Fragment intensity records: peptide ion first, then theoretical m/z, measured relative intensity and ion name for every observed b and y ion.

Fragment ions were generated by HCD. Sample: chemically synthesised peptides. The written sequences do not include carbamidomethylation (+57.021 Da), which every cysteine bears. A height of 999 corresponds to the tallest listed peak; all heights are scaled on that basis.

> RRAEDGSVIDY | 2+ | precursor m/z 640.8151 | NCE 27
182.081|105 [y1] / 297.108|64 [y2] / 313.210|9 [b2]
314.662|468 [b5^2] / 343.172|10 [b6^2] / 384.247|18 [b3]
386.688|22 [b7^2] / 410.192|41 [y3] / 436.223|91 [b8^2]
492.765|139 [b9^2] / 509.261|5 [y4] / 513.289|33 [b4]
550.278|999 [b10^2] / 628.316|264 [b5] / 653.314|60 [y6]
768.341|8 [y7] / 871.438|20 [b8] / 984.522|6 [b9]
1099.549|14 [b10]

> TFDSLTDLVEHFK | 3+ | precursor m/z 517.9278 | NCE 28
147.113|34 [y1] / 216.124|3 [y3^2] / 249.123|228 [b2]
280.645|4 [y4^2] / 294.181|70 [y2] / 330.179|32 [y5^2]
364.150|57 [b3] / 386.721|46 [y6^2] / 431.240|77 [y3]
444.235|28 [y7^2] / 451.182|25 [b4] / 494.759|110 [y8^2]
551.301|122 [y9^2] / 560.283|163 [y4] / 564.266|25 [b5]
594.817|201 [y10^2] / 652.330|999 [y11^2] / 659.351|190 [y5]
665.314|4 [b6] / 725.864|210 [y12^2] / 772.435|80 [y6]
780.341|39 [b7] / 887.462|149 [y7] / 893.425|9 [b8]
988.510|175 [y8] / 992.494|4 [b9] / 1101.594|22 [y9]
1188.626|8 [y10]

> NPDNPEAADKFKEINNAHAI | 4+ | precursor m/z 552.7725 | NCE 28
132.102|234 [y1] / 203.139|203 [y2] / 212.103|115 [b2]
327.130|117 [b3] / 340.198|58 [y3] / 376.706|78 [y7^2]
411.235|36 [y4] / 428.907|57 [y11^3] / 441.173|109 [b4]
443.214|38 [b12^3] / 467.249|43 [y12^3] / 490.928|30 [y13^3]
505.275|30 [y9^2] / 514.607|235 [y14^3] / 557.621|53 [y15^3]
578.809|89 [y10^2] / 589.972|999 [y16^3] / 627.987|193 [y17^3]
639.321|130 [y6] / 642.857|82 [y11^2] / 666.329|158 [y18^3]
692.996|41 [b19^3] / 698.680|234 [y19^3] / 700.370|146 [y12^2]
735.889|101 [y13^2] / 771.407|278 [y14^2] / 884.455|145 [y16^2]

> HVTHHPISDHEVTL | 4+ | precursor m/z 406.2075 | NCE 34
132.102|553 [y1] / 233.150|62 [y2] / 237.135|422 [b2]
306.654|273 [b5^2] / 338.182|128 [b3] / 355.180|29 [b6^2]
387.856|457 [b10^3] / 411.722|82 [b7^2] / 430.871|309 [b11^3]
455.238|65 [b8^2] / 457.235|124 [y8^2] / 463.893|28 [b12^3]
475.241|473 [b4] / 512.752|999 [b9^2] / 581.281|332 [b10^2]
612.300|299 [b5] / 645.802|107 [b11^2] / 822.437|38 [b7]
1024.496|197 [b9]

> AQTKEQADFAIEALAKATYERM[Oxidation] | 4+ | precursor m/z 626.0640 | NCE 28
166.053|244 [y1] / 200.103|259 [b2] / 322.154|37 [y2]
343.677|28 [b6^2] / 436.709|103 [b8^2] / 451.197|41 [y3]
457.724|76 [y7^2] / 471.247|77 [y12^3] / 493.242|123 [y8^2]
510.243|140 [b9^2] / 543.948|46 [y14^3] / 545.762|127 [b10^2]
549.784|142 [y9^2] / 558.288|55 [b5] / 585.303|489 [y10^2]
614.260|83 [y4] / 649.824|999 [y11^2] / 686.347|136 [b6]
706.366|862 [y12^2] / 715.308|54 [y5] / 734.368|50 [y19^3]
741.885|525 [y13^2] / 757.384|51 [b7] / 758.886|166 [b14^2]
768.051|699 [y20^3] / 786.345|212 [y6] / 815.419|327 [y14^2]
872.411|212 [b8] / 872.932|189 [y15^2] / 908.451|84 [y16^2]
914.440|83 [y7] / 985.477|82 [y8] / 1090.516|84 [b10]
1090.547|84 [b20^2]

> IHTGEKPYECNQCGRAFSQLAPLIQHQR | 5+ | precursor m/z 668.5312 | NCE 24
175.119|37 [y1] / 220.622|17 [y3^2] / 251.150|579 [b2]
284.651|19 [y4^2] / 303.178|61 [y2] / 341.193|80 [y5^2]
352.198|77 [b3] / 397.735|17 [y6^2] / 440.236|173 [y3]
446.262|999 [y7^2] / 481.780|95 [y8^2] / 528.261|17 [b9^2]
568.295|310 [y4] / 608.277|26 [b10^2] / 610.939|14 [b15^3]
666.357|29 [b6] / 681.379|250 [y5] / 683.640|40 [b17^3]
712.651|94 [b18^3] / 755.337|501 [b19^3] / 762.044|42 [y19^3]
793.032|304 [b20^3] / 794.463|80 [y6] / 805.059|35 [y20^3]
816.711|225 [b21^3] / 849.062|14 [b22^3] / 886.757|31 [b23^3]
891.516|979 [y7] / 891.764|52 [y22^3] / 962.553|56 [y8]
1024.957|20 [b17^2] / 1068.473|18 [b18^2] / 1075.637|14 [y9]
1132.502|168 [b19^2] / 1189.044|33 [b20^2] / 1224.563|50 [b21^2]
1329.631|12 [b23^2]

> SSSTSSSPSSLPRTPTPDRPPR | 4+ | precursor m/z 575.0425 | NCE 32
175.071|200 [b2] / 175.119|49 [y1] / 263.166|143 [y4^2]
272.172|25 [y2] / 369.224|43 [y3] / 518.780|26 [y9^2]
525.326|34 [y4] / 558.641|736 [y15^3] / 587.652|456 [y16^3]
616.662|759 [y17^3] / 645.357|53 [y11^2] / 645.673|999 [y18^3]
679.355|483 [y19^3] / 708.366|435 [y20^3] / 730.355|30 [b15^2]
737.377|43 [y21^3] / 788.931|39 [y14^2] / 837.458|181 [y15^2]
838.453|93 [y7] / 880.974|38 [y16^2] / 924.490|49 [y17^2]
968.006|34 [y18^2]

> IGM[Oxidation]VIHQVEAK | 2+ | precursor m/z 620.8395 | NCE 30
147.113|365 [y1] / 171.113|129 [b2] / 218.150|673 [y2]
318.148|367 [b3] / 347.193|187 [y3] / 412.735|126 [y7^2]
417.217|308 [b4] / 446.261|157 [y4] / 462.269|110 [y8^2]
512.268|38 [b9^2] / 530.301|85 [b5] / 535.787|407 [y9^2]
564.298|766 [y10^2] / 574.320|300 [y5] / 667.360|112 [b6]
711.378|999 [y6] / 795.418|119 [b7] / 824.462|673 [y7]
894.487|159 [b8] / 923.531|364 [y8] / 1023.529|273 [b9]
1094.566|115 [b10] / 1127.588|117 [y10]

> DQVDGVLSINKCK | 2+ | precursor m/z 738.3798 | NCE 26
147.113|55 [y1] / 244.093|999 [b2] / 307.143|150 [y2]
343.161|190 [b3] / 435.238|72 [y3] / 458.188|165 [b4]
509.789|162 [y9^2] / 515.210|110 [b5] / 549.281|181 [y4]
567.303|123 [y10^2] / 614.278|202 [b6] / 616.837|378 [y11^2]
662.365|113 [y5] / 680.866|318 [y12^2] / 727.362|102 [b7]
749.397|460 [y6] / 814.394|30 [b8] / 862.482|642 [y7]
927.478|9 [b9] / 961.550|81 [y8] / 1018.571|462 [y9]
1133.598|625 [y10] / 1169.616|12 [b11] / 1232.667|296 [y11]
1329.647|38 [b12]

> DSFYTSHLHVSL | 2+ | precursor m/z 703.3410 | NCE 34
110.071|997 [imm H] / 132.102|256 [y1] / 203.066|690 [b2]
219.134|999 [y2] / 318.202|115 [y3] / 350.135|625 [b3]
396.722|66 [y7^2] / 447.246|295 [y8^2] / 455.261|981 [y4]
528.777|159 [y9^2] / 544.743|629 [b9^2] / 568.345|251 [y5]
594.278|109 [b10^2] / 614.246|64 [b5] / 637.794|72 [b11^2]
645.828|40 [y11^2] / 705.404|238 [y6] / 792.436|384 [y7]
893.484|714 [y8] / 951.421|564 [b8] / 1056.547|455 [y9]
1088.480|314 [b9] / 1187.548|35 [b10] / 1203.616|69 [y10]

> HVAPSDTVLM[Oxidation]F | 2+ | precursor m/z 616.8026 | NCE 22
166.086|206 [y1] / 237.135|36 [b2] / 308.172|55 [b3]
313.122|521 [y2] / 354.669|17 [b7^2] / 404.203|411 [b8^2]
405.224|40 [b4] / 426.206|269 [y3] / 460.745|654 [b9^2]
492.257|10 [b5] / 534.263|434 [b10^2] / 626.322|14 [y5]
708.331|104 [b7] / 807.400|999 [b8] / 920.484|779 [b9]
925.434|32 [y8] / 996.471|21 [y9] / 1067.519|136 [b10]

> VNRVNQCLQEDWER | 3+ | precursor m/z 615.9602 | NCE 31
175.119|424 [y1] / 214.119|54 [b2] / 292.169|42 [b5^2]
304.162|141 [y2] / 356.198|309 [b6^2] / 370.220|196 [b3]
431.688|40 [y6^2] / 436.214|243 [b7^2] / 469.288|145 [b4]
488.230|25 [y7^2] / 490.241|557 [y3] / 492.756|73 [b8^2]
556.785|31 [b9^2] / 583.331|386 [b5] / 605.268|584 [y4]
621.306|23 [b10^2] / 711.390|440 [b6] / 734.310|939 [y5]
816.881|60 [y12^2] / 862.369|999 [y6] / 871.420|400 [b7]
873.902|136 [y13^2] / 975.453|346 [y7] / 984.504|205 [b8]
1112.563|31 [b9] / 1135.484|144 [y8]